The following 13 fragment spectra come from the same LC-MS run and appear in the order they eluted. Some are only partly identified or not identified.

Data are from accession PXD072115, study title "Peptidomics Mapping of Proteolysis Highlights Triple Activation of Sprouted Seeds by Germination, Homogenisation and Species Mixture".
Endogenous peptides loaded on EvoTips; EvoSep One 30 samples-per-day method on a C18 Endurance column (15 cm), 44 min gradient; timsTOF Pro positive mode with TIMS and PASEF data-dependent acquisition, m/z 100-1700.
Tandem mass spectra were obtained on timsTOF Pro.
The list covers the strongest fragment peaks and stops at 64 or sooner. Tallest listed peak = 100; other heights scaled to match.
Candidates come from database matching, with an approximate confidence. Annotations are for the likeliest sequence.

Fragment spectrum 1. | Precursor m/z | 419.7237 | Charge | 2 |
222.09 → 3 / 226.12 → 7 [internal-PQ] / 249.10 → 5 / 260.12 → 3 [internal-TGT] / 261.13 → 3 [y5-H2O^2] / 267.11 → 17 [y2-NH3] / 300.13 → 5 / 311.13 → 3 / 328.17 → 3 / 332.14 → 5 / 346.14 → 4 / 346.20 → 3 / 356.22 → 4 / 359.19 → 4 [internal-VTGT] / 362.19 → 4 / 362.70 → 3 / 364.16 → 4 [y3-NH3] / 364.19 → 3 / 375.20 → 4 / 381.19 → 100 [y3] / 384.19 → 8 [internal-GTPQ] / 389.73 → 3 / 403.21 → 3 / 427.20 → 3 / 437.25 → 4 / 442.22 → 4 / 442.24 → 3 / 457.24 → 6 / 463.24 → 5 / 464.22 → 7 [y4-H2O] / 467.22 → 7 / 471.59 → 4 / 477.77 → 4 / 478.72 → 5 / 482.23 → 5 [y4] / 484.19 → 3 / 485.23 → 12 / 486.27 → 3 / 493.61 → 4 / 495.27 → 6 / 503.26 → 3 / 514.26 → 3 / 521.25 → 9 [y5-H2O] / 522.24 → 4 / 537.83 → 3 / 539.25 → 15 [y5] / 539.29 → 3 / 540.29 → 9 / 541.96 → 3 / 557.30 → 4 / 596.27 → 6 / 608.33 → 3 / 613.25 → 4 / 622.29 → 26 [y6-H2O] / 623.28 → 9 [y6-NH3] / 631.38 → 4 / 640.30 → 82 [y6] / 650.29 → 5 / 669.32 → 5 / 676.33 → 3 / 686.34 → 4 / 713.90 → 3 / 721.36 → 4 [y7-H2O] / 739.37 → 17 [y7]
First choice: VVTGTPQH, probability 99%
Elemental formula: C36H59N11O12 | Mass error: -1.9 ppm | Bond coverage: 5 of 7 | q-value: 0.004 | Protein: Seed biotin-containing protein SBP65 (LOC101504303, A0A1S2XET4) | Precursor neutral mass: 837.433 Da | Specificity: one end was not made by the enzyme

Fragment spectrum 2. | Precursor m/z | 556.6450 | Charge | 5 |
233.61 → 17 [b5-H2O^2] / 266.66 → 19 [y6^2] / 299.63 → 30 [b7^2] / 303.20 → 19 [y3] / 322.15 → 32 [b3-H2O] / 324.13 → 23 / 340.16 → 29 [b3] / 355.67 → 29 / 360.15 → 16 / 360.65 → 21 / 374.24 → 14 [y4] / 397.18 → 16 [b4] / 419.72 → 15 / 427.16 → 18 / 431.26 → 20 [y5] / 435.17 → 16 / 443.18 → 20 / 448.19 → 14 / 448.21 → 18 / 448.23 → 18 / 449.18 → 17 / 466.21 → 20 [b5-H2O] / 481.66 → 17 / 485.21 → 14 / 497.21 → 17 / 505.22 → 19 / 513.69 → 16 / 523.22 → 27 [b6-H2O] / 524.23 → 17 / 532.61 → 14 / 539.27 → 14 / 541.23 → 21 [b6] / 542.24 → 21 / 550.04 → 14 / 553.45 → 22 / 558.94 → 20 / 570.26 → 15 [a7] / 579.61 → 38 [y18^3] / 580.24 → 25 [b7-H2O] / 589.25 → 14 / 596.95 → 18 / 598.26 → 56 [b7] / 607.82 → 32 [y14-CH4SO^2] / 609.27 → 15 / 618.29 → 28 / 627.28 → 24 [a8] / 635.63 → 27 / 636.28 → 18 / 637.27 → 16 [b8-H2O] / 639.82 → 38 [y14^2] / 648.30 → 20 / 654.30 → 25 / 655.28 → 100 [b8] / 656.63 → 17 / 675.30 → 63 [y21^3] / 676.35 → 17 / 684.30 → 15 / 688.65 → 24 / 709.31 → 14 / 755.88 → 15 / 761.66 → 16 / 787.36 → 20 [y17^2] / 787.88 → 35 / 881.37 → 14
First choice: THTGSGGGTGDDYGTHNTRGGGGM[+15.9949]TGAVGK, probability 90%
Elemental formula: C109H171N39O45S | Mass error: -4.5 ppm | Bond coverage: 13 of 29 | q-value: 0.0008 | Protein: Dehydrin DHN3 (DHN, A0A1S2Z0P8) | Precursor neutral mass: 2778.189 Da | Specificity: one end was not made by the enzyme

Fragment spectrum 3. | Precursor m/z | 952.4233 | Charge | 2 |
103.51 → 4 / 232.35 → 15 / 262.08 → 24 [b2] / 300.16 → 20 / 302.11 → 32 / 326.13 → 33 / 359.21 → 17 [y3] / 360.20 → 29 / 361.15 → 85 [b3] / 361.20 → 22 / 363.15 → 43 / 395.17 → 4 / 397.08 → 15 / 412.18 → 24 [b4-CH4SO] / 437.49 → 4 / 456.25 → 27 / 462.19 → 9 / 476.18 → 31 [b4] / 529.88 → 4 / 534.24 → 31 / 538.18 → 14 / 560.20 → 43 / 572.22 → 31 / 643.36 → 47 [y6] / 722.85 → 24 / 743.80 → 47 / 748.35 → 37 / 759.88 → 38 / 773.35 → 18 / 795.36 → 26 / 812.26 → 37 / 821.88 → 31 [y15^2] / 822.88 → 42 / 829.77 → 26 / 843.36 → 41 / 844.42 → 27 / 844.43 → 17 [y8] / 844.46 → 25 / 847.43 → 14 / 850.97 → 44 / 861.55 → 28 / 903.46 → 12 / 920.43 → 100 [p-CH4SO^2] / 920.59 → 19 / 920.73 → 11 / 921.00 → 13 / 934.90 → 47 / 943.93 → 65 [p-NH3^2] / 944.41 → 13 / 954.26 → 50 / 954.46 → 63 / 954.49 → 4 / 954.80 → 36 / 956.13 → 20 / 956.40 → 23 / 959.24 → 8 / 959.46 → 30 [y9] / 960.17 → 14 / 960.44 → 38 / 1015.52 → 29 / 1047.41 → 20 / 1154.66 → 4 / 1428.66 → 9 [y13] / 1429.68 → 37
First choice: NM[+15.9949]VDPDEKDSNGNLPSR, probability 60%
Precursor neutral mass: 1902.832 Da

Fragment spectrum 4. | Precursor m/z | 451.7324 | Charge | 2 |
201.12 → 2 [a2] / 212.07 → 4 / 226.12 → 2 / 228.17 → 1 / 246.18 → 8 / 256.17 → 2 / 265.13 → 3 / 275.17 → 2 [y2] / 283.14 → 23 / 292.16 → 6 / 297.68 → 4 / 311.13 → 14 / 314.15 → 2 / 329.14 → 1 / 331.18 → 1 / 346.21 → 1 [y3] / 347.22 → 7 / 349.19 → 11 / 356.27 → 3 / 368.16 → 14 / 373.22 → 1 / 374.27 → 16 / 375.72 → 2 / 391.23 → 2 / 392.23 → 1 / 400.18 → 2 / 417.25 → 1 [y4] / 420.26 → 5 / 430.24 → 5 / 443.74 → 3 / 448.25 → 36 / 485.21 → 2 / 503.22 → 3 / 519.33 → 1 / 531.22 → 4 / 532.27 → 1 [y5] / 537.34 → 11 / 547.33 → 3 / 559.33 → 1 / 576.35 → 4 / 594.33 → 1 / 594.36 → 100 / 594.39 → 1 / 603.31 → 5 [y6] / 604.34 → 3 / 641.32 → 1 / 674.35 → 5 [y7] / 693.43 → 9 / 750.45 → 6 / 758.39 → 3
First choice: DLAADAAQK, probability 90%
Elemental formula: C37H63N11O15 | Mass error: -0.3 ppm | Bond coverage: 6 of 8 | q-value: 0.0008 | Protein: Embryonic protein DC-8-like (LOC101509550, A0A1S2YPX2) | Precursor neutral mass: 901.450 Da

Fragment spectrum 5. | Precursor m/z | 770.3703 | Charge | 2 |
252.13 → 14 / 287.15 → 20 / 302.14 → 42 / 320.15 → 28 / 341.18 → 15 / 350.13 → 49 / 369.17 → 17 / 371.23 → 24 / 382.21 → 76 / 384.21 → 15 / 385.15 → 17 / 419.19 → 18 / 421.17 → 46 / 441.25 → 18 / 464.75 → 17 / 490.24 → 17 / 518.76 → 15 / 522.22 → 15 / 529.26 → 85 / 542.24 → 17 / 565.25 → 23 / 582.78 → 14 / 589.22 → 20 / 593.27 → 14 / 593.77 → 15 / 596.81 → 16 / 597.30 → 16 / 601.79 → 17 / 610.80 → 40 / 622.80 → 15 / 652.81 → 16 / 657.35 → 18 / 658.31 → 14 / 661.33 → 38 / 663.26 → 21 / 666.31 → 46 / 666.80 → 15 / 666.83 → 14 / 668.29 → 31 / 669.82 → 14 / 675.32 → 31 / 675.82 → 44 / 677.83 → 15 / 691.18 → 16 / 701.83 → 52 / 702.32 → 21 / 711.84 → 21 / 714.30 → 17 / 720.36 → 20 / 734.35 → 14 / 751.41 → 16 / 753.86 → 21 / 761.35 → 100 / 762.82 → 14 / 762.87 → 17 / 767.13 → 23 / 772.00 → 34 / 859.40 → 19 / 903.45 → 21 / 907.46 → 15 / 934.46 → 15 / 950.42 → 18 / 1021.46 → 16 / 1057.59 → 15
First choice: no peptide assigned
Precursor neutral mass: 1538.726 Da

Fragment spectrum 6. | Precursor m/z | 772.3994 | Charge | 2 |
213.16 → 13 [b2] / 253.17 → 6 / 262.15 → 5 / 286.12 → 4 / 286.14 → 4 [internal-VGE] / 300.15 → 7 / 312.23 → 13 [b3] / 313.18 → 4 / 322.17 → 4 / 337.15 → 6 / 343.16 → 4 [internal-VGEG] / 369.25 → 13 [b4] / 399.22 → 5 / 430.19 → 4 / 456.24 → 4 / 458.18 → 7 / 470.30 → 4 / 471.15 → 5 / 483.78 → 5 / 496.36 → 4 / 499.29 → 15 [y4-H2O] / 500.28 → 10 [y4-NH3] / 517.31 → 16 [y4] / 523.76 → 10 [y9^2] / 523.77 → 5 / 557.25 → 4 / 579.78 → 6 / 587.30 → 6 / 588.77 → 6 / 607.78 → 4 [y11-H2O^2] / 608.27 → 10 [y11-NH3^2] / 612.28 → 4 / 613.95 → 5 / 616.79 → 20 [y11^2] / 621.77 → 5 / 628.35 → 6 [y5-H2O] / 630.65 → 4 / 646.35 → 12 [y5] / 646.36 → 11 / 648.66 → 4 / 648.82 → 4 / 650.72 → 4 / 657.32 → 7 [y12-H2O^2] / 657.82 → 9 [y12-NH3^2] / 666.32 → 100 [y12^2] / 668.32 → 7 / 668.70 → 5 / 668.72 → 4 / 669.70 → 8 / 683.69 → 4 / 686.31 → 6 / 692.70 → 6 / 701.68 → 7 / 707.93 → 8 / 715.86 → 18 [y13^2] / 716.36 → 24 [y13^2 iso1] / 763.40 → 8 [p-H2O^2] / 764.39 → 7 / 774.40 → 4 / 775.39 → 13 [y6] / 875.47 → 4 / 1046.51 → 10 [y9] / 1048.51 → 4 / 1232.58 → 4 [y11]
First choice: IVVGEGDVEEKQNK, probability 99%
Elemental formula: C65H110N18O25 | Mass error: -3.0 ppm | Bond coverage: 8 of 13 | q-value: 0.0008 | Protein: Seed biotin-containing protein SBP65 (LOC101504303, A0A1S2XET4) | Precursor neutral mass: 1542.784 Da | Specificity: one end was not made by the enzyme

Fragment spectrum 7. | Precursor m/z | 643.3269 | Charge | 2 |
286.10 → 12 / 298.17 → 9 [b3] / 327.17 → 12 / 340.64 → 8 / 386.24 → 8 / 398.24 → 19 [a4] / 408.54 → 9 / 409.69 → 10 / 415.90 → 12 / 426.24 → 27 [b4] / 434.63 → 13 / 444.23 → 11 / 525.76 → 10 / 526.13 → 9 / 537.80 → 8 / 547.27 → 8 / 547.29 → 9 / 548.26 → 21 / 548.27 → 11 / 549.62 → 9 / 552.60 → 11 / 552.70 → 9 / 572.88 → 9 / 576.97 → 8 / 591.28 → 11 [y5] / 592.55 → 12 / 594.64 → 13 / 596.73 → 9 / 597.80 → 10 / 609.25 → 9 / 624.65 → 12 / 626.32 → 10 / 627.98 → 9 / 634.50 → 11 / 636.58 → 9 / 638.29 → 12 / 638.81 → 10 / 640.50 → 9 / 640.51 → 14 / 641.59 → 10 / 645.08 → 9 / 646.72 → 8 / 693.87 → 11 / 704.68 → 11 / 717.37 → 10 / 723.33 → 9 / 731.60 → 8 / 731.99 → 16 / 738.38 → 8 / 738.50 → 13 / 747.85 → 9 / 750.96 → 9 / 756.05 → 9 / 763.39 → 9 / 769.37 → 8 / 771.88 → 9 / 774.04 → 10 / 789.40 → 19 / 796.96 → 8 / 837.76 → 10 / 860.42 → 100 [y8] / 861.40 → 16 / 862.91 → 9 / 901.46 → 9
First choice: TPVQPATMPSEK, probability 35%
Precursor neutral mass: 1284.639 Da

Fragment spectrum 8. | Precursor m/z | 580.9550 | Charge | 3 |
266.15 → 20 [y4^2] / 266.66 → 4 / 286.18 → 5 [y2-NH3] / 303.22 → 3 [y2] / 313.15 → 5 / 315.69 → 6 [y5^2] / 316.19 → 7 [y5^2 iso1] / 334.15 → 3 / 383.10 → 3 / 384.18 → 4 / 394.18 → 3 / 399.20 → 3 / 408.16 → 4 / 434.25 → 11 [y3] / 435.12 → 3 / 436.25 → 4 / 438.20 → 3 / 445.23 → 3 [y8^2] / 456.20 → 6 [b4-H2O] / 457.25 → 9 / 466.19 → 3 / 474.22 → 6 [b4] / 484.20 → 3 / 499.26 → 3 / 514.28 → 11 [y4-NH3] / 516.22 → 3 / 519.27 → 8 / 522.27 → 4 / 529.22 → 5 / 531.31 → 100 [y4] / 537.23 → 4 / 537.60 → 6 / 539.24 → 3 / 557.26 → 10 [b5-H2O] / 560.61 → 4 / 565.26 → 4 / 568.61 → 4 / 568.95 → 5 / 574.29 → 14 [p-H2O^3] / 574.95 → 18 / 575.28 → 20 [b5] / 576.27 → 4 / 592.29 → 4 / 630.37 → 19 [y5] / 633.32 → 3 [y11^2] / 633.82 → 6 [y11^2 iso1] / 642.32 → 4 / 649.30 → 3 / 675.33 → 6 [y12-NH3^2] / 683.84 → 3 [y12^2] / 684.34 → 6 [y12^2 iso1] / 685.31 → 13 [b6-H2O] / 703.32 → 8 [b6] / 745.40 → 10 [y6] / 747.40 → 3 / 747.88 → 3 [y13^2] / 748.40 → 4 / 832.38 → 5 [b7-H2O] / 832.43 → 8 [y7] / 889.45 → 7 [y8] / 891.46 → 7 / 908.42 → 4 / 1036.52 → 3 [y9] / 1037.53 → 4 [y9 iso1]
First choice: EDKTTQFGSDVPMKR selected as M+2, probability 99%
Elemental formula: C73H119N21O26S | Bond coverage: 12 of 14 | Protein: NADPH-dependent aldehyde reductase 1, chloroplastic-like (LOC101506833, A0A1S2XVM2) | Precursor neutral mass: 1739.843 Da (M+2 peak)

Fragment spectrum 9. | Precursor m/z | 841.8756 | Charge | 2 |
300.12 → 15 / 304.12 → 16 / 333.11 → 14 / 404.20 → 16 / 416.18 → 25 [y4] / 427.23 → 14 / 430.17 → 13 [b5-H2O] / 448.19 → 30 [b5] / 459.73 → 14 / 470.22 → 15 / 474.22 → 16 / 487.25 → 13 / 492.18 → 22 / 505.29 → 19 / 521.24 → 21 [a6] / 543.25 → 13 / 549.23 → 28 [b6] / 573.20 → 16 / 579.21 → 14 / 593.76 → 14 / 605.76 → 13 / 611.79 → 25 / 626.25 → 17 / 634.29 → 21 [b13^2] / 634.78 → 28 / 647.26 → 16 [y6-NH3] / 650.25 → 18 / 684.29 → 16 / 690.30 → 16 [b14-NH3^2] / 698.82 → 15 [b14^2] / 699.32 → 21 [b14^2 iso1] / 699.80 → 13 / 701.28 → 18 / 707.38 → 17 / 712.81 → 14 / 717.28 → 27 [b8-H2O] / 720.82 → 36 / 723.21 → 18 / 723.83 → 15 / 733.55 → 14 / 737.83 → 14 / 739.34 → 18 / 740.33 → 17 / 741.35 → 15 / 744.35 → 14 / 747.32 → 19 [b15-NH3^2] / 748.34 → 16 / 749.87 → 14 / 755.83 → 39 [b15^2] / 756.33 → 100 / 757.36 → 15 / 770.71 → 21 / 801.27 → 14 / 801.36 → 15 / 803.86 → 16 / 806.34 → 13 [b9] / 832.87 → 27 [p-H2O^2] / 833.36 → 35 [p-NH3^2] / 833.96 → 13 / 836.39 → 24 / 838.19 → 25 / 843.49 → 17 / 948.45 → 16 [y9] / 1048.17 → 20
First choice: SGVGM[+15.9949]TGEAGRTFENPG, probability 50%
Precursor neutral mass: 1681.737 Da

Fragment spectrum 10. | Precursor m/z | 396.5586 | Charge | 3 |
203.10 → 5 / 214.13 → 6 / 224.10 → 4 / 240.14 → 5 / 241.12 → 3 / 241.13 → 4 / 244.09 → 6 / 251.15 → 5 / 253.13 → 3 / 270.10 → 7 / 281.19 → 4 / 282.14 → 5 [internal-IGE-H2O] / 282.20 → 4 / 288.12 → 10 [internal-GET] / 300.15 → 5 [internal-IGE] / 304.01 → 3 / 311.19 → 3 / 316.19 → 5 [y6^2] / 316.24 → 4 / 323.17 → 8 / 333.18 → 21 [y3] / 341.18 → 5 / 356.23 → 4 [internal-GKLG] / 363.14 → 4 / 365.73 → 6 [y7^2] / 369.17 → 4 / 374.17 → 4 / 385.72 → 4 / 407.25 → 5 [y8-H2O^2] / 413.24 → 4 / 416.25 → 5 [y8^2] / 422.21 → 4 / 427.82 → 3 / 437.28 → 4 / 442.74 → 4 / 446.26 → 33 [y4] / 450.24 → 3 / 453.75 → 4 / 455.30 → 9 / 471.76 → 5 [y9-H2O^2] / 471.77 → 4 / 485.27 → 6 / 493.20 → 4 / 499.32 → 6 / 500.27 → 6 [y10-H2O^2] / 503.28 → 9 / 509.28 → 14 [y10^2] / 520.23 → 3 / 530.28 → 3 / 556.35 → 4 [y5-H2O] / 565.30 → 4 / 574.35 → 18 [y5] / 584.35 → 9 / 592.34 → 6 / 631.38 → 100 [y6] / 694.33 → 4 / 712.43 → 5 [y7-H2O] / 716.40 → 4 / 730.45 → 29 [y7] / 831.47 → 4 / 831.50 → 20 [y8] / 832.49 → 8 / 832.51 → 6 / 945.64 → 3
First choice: GIGETVGKLGEK, probability 99%
Elemental formula: C51H90N14O18 | Mass error: -1.5 ppm | Bond coverage: 7 of 11 | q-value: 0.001 | Protein: Seed biotin-containing protein SBP65 (LOC101504303, A0A1S2XET4) | Precursor neutral mass: 1186.654 Da | Specificity: one end was not made by the enzyme

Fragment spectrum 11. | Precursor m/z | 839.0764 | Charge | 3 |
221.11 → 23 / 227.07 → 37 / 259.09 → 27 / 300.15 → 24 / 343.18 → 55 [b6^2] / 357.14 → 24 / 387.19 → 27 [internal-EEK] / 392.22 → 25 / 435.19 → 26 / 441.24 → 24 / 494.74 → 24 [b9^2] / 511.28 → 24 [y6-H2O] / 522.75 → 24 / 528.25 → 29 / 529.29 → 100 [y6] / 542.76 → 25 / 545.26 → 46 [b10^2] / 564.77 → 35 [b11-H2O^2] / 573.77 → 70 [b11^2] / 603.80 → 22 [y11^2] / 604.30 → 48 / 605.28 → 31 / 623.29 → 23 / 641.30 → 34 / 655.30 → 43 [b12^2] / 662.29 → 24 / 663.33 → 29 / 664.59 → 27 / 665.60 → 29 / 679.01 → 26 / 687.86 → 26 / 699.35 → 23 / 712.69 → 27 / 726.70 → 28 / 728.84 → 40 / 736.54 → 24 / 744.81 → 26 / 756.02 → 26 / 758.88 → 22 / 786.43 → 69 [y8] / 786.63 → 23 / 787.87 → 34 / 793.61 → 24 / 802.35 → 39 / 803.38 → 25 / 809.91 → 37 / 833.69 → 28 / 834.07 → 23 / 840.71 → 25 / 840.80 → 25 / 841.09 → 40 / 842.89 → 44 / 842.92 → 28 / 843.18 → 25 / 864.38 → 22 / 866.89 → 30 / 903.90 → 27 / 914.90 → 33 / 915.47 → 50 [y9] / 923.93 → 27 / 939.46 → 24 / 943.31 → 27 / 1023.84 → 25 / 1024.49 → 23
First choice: ERTLNASSETGYYQEEKPGVIGS, probability 90%
Elemental formula: C107H167N29O41 | Mass error: +7.9 ppm | Bond coverage: 8 of 22 | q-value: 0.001 | Protein: Late embryogenesis abundant protein At3g53040 (LOC101492177, A0A1S3E2A8) | Precursor neutral mass: 2514.207 Da | Specificity: one end was not made by the enzyme

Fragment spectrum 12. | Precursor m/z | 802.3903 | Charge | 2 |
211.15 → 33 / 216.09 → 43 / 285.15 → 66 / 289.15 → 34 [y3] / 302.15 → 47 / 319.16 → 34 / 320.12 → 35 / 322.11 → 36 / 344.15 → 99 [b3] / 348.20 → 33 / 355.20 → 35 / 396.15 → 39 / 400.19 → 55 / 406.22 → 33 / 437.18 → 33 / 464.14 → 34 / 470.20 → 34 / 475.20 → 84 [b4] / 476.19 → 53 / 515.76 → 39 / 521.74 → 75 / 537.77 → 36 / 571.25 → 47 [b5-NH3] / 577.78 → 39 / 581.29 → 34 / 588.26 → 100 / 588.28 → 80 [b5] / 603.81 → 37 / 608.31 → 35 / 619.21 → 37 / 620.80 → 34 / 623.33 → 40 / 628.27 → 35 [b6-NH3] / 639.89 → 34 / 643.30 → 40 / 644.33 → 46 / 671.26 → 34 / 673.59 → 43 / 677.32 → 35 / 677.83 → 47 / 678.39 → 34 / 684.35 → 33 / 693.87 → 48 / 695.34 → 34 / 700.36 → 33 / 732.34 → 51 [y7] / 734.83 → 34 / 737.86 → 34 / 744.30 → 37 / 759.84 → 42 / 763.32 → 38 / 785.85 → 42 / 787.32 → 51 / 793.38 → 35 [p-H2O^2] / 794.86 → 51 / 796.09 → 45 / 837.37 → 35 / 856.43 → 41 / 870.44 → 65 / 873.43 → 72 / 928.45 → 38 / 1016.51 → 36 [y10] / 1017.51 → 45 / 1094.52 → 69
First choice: TNQMIGNIEDKAQAA, probability 70%
Precursor neutral mass: 1602.766 Da

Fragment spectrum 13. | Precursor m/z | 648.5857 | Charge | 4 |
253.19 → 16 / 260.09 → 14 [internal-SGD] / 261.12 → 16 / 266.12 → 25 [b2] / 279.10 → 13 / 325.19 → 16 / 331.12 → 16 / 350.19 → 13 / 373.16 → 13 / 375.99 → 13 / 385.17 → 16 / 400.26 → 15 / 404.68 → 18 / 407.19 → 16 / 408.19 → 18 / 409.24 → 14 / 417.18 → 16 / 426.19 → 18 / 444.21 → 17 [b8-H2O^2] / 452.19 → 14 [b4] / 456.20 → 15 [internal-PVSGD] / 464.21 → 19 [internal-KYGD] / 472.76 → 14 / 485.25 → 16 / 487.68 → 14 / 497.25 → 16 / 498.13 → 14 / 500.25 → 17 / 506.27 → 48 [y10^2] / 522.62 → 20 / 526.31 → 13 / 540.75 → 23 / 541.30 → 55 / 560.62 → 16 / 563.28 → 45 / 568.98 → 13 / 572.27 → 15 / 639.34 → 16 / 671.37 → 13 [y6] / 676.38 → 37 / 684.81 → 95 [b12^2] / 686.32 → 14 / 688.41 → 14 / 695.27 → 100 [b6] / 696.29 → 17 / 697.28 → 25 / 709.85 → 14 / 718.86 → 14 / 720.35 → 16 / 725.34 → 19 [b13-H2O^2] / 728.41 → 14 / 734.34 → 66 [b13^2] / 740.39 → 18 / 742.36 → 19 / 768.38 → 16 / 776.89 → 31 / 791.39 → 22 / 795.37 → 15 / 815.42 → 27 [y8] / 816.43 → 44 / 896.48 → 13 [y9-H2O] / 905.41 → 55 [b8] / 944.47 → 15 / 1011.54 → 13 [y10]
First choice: HQADQDPIKYGDVLPVSGDLAQKP, probability 90%
Elemental formula: C114H179N31O38 | Mass error: +4.2 ppm | Bond coverage: 9 of 23 | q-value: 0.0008 | Protein: Late embryogenesis abundant protein D-34-like (LOC101515330, A0A1S2XYX3) | Precursor neutral mass: 2590.314 Da | Specificity: one end was not made by the enzyme